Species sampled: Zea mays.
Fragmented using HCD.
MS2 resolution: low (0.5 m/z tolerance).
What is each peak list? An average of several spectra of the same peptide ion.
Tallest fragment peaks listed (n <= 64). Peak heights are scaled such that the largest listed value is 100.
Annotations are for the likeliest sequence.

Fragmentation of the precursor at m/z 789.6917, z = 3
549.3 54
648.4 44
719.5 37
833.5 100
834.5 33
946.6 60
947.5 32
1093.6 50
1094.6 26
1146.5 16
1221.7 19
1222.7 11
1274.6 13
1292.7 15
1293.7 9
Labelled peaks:
y(8): 833.5
y(9): 946.6
y(5): 549.3
y(10): 1093.6
y(6): 648.4
y(7): 719.5
y(8) isotope: 834.5
y(10) isotope: 1094.6
y(11): 1221.7
b(12): 1146.5
y(12): 1292.7
b(13): 1274.6
y(11) isotope: 1222.7
y(12) isotope: 1293.7
Best candidate: FNHASADGM(+15.99)GAAQFINAVGDMAR [fairly confident, 90%]
Modifications: oxidation on M9 | Bonds covered: 8 of 22 | Residues the ladder does not order: F1-A11, G19-R23